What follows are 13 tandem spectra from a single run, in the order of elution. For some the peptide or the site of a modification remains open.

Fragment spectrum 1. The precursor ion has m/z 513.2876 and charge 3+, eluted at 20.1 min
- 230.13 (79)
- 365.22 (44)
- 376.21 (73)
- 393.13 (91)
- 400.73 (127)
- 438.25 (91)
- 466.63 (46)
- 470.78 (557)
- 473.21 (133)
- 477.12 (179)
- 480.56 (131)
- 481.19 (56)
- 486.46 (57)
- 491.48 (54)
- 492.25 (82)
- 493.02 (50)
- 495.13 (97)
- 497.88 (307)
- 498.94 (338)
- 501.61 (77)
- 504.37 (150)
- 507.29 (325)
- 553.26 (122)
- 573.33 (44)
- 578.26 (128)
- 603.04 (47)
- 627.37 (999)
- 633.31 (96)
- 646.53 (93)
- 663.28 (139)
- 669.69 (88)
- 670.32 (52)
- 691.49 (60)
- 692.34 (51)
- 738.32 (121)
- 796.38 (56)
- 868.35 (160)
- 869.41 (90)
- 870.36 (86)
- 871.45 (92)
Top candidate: unknown
Observed mass: 1536.841 Da

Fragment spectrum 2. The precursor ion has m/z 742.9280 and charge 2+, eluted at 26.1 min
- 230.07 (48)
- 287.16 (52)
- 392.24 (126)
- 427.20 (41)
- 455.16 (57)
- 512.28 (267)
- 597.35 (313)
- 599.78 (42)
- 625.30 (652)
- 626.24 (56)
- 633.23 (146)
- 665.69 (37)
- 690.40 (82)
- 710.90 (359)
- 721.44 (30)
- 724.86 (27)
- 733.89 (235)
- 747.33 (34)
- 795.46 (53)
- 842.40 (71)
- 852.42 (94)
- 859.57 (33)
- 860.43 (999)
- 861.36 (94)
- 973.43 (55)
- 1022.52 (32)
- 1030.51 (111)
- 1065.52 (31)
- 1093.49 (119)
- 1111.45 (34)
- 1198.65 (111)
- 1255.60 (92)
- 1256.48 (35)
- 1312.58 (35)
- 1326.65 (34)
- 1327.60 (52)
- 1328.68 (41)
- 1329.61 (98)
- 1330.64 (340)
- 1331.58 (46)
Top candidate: no peptide assigned
Observed mass: 1483.841 Da

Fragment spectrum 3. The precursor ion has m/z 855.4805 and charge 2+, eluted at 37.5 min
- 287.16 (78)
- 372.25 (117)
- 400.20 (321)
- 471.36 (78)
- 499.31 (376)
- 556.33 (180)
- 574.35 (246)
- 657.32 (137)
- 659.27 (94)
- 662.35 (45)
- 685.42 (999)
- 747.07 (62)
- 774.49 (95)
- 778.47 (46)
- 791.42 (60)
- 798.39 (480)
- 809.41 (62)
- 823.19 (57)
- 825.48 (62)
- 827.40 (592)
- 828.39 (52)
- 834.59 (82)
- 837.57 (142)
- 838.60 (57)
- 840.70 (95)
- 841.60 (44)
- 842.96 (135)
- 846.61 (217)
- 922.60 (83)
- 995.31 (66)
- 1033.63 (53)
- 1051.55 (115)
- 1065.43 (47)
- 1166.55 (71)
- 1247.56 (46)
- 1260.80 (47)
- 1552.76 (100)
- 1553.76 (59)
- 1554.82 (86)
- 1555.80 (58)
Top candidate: [TMT6plex]-ASRDEIFAQSK[TMT6plex]
Estimated confidence: 0.90
Molecular formula: C69[13C]8H126N18[15N]2O23; Bonds covered: 6 of 10; Species: Homo sapiens; Observed mass: 1708.946 Da
Annotation: {"662.35": "y4", "809.41": "y5", "922.60": "y6", "1051.55": "y7", "1166.55": "y8", "659.27": "b4", "1247.56": "b9", "574.35": "y3-NH3", "791.42": "y5-H2O", "1033.63": "y7-H2O", "846.61": "parent-H2O 2+"}

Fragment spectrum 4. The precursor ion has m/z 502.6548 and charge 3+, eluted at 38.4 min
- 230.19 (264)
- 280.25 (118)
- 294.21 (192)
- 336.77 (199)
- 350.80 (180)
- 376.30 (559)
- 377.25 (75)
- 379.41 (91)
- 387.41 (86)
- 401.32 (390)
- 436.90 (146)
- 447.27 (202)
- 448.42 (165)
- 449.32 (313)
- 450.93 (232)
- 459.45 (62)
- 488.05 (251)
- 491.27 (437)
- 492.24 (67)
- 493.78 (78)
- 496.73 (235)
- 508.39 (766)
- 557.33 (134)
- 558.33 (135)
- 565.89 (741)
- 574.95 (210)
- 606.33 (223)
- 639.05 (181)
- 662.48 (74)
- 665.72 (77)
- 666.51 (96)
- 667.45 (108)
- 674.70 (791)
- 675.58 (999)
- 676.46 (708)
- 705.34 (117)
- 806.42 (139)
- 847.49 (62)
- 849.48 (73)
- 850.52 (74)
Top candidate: [TMT6plex]-K[TMT6plex]LAETEK[TMT6plex]
Estimated confidence: 0.85
Close rivals: something unlisted (0.15)
Molecular formula: C59[13C]12H123N12[15N]3O19; Bonds covered: 4 of 6; Observed mass: 1504.943 Da
Annotation: {"376.30": "y1", "606.33": "y3", "806.42": "y5", "294.21": "b1 2+", "350.80": "b2 2+", "450.93": "b4 2+", "565.89": "b6 2+", "496.73": "parent-H2O 3+", "377.25": "y1 isotope"}

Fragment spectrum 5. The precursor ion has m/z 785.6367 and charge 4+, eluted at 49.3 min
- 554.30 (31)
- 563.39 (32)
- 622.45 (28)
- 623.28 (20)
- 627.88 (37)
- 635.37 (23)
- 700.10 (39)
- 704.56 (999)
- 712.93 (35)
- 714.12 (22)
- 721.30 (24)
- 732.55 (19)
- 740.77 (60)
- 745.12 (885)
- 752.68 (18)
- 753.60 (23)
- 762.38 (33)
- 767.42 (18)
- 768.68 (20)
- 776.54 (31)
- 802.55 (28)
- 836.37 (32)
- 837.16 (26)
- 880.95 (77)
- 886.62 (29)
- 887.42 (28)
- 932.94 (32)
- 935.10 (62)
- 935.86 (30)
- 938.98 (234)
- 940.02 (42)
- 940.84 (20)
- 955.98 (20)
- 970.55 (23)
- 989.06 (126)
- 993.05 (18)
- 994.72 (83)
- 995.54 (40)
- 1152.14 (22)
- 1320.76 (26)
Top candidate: no peptide assigned
Observed mass: 3138.518 Da

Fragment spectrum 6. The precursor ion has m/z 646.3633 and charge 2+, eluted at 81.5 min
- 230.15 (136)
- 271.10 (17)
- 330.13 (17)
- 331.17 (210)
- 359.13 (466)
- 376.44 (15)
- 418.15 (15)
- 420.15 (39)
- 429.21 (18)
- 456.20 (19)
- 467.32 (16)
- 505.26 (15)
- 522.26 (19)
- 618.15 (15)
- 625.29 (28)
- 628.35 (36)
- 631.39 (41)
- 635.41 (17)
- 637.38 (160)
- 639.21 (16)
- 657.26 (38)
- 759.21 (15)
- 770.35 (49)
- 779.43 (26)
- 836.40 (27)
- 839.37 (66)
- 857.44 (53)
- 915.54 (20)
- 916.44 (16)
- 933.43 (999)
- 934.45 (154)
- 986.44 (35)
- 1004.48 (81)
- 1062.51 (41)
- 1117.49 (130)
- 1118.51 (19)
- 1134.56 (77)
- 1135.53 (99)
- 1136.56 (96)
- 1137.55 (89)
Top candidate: [TMT6plex]-EPGGSLSFLR
Estimated confidence: 0.99
Molecular formula: C55[13C]4H95N14[15N]O17; Bonds covered: 8 of 9; Species: Homo sapiens; Observed mass: 1290.712 Da
Annotation: {"522.26": "y4", "779.43": "y7", "836.40": "y8", "933.43": "y9", "359.13": "b1", "456.20": "b2", "657.26": "b5", "770.35": "b6", "857.44": "b7", "1004.48": "b8", "1117.49": "b9", "915.54": "y9-H2O", "639.21": "b5-H2O", "839.37": "b7-H2O", "986.44": "b8-H2O", "331.17": "a1", "637.38": "parent-H2O 2+", "934.45": "y9 isotope", "1118.51": "b9 isotope"}

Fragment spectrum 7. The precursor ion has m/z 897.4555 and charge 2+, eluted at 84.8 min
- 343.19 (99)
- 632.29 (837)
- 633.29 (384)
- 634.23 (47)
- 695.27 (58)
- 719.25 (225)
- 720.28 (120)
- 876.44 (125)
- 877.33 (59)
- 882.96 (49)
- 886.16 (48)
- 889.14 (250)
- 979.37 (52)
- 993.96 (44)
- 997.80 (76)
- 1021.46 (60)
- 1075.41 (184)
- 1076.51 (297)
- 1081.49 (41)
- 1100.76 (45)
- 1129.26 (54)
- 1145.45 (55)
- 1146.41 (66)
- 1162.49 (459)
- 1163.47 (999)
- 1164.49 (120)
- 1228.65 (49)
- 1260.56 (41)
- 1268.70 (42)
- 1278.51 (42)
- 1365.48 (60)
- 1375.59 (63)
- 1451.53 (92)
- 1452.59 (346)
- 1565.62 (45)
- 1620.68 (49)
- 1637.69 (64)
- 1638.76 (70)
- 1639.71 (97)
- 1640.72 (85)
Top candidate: [TMT6plex]-ISSDSPPSVQFMNR
Estimated confidence: 0.90
Molecular formula: C74[13C]4H125N20[15N]O25S; Bonds covered: 4 of 13; Species: Homo sapiens; Observed mass: 1792.896 Da
Annotation: {"695.27": "y5", "1075.41": "y9", "1162.49": "y10", "1451.53": "y13", "343.19": "b1", "632.29": "b4", "719.25": "b5", "1145.45": "y10-NH3", "1260.56": "y11-NH3", "1081.49": "b9-H2O", "889.14": "parent-NH3 2+", "633.29": "b4 isotope", "720.28": "b5 isotope"}

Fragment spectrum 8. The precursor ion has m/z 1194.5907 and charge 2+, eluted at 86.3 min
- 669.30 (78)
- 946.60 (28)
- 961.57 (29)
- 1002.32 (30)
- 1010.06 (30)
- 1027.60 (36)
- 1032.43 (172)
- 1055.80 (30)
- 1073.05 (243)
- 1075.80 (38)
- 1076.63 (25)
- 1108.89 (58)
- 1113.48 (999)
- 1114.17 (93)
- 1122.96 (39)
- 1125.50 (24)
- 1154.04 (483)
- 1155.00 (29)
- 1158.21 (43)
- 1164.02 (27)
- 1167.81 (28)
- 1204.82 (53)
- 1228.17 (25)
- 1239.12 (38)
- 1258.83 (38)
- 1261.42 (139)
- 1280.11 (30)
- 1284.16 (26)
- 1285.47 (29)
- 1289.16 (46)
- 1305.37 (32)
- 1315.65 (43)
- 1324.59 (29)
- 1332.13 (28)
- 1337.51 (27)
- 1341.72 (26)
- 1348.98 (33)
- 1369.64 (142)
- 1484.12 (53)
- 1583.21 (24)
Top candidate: unknown
Observed mass: 2387.167 Da

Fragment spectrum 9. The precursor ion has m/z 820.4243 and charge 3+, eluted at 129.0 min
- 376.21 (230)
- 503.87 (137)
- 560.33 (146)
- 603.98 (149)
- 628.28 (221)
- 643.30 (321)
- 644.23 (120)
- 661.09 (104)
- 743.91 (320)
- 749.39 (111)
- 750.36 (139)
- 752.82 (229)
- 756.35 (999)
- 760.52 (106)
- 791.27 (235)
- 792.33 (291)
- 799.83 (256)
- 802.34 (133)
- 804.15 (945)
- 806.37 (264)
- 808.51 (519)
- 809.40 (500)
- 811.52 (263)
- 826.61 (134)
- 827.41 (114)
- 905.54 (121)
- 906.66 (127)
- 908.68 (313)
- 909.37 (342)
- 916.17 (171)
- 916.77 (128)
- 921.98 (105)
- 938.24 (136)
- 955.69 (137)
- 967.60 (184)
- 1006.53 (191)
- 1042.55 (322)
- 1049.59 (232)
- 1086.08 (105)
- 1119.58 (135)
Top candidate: no confident match
Observed mass: 2458.251 Da

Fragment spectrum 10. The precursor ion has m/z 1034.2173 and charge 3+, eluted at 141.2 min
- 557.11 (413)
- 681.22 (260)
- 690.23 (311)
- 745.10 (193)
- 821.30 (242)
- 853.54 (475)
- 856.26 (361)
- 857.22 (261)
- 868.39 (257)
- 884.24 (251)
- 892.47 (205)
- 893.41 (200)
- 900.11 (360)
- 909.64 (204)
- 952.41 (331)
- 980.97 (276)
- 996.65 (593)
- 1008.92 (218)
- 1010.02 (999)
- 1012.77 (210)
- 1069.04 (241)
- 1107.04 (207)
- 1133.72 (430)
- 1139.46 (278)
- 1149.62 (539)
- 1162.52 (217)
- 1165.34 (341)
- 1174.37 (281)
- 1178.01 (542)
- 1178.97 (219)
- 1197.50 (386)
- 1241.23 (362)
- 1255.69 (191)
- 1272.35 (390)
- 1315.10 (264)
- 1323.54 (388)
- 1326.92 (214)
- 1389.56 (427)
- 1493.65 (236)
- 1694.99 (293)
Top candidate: not identified
Observed mass: 3099.630 Da

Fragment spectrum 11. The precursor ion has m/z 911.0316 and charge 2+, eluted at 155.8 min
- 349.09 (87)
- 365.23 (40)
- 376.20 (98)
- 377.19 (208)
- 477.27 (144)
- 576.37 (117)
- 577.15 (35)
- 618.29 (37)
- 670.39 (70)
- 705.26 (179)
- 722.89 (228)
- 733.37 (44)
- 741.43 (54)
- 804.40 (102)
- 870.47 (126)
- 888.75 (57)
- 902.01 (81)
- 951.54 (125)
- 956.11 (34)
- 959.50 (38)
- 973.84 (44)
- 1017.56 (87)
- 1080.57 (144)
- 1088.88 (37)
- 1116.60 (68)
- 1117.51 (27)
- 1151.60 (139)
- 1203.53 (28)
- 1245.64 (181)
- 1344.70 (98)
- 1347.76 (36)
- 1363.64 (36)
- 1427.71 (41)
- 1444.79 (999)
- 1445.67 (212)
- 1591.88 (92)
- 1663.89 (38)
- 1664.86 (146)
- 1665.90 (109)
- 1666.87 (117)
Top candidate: [TMT6plex]-LVYQIIEDAGNK[TMT6plex]
Estimated confidence: 0.90
Molecular formula: C77[13C]8H139N17[15N]2O24; Bonds covered: 3 of 11; Species: Homo sapiens; Observed mass: 1820.049 Da
Annotation: {"376.20": "y1", "618.29": "y4", "959.50": "b6", "1203.53": "b8", "1427.71": "b11-H2O", "705.26": "a4", "902.01": "parent-H2O 2+"}

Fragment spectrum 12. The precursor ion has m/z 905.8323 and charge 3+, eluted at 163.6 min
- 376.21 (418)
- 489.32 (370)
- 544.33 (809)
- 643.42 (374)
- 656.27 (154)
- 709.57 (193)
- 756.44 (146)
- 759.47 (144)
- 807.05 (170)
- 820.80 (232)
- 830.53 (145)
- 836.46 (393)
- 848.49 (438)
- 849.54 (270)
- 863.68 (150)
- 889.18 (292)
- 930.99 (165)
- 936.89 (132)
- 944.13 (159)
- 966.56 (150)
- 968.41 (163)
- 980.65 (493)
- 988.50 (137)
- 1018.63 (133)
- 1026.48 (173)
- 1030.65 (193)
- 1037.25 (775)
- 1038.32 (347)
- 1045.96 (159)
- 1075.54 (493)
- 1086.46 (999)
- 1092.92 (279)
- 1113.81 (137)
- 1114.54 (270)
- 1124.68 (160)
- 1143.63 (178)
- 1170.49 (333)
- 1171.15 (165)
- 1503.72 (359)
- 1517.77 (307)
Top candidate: [TMT6plex]-SLPEPLMTYELHGDFIVPAK[TMT6plex]
Estimated confidence: 0.90
Molecular formula: C121[13C]8H201N25[15N]2O34S; Bonds covered: 9 of 19; Species: Homo sapiens; Observed mass: 2714.475 Da
Annotation: {"376.21": "y1", "544.33": "y3", "643.42": "y4", "756.44": "y5", "1018.63": "y7", "1075.54": "y8", "1030.65": "y16 2+", "1143.63": "y18 2+", "656.27": "b4", "1503.72": "b11", "820.80": "b12 2+", "980.65": "b15 2+", "1037.25": "b16 2+", "1086.46": "b17 2+", "1170.49": "b19 2+", "848.49": "b6-H2O"}

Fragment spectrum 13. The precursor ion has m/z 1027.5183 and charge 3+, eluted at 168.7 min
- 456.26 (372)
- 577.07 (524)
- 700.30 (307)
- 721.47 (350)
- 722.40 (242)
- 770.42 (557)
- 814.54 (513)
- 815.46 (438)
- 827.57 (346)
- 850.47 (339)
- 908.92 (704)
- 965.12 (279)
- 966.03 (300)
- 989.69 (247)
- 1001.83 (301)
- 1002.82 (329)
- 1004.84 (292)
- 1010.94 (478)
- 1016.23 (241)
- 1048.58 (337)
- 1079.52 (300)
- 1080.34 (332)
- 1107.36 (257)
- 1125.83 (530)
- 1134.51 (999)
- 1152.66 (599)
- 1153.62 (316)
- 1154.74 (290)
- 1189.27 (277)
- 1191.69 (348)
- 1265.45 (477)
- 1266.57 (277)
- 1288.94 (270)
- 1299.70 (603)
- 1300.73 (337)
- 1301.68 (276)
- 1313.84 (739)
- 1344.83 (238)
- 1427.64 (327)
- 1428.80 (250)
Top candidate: [TMT6plex]-LLPFNPQLFQNNC[Carbamidomethyl]GETEQDTEK[TMT6plex]
Estimated confidence: 0.90
Molecular formula: C129[13C]8H212N32[15N]2O44S; Bonds covered: 11 of 21; Species: Homo sapiens; Observed mass: 3079.533 Da
Annotation: {"721.47": "y4", "1079.52": "y7", "1265.45": "y9", "770.42": "y11 2+", "827.57": "y12 2+", "965.12": "y14 2+", "1134.51": "y17 2+", "456.26": "b2", "700.30": "b4", "814.54": "b5", "1152.66": "b8", "1299.70": "b9", "1427.64": "b10", "908.92": "b13 2+", "1001.83": "b15 2+", "1288.94": "b20 2+", "1107.36": "b17-H2O 2+", "1153.62": "b8 isotope", "1266.57": "y9 isotope", "1300.73": "b9 isotope", "1428.80": "b10 isotope"}

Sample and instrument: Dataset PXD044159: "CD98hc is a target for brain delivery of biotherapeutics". Species of origin: Homo sapiens. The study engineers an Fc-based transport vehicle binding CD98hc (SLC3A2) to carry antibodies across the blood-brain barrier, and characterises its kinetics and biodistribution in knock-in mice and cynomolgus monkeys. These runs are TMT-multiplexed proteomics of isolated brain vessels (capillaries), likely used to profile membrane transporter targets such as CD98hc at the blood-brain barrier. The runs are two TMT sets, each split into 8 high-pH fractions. Proteins were cut into peptides with trypsin. The mass spectrometer used was Orbitrap Fusion, with CID as the fragmentation method. Fragment masses are of low resolution, good to about 0.5 m/z.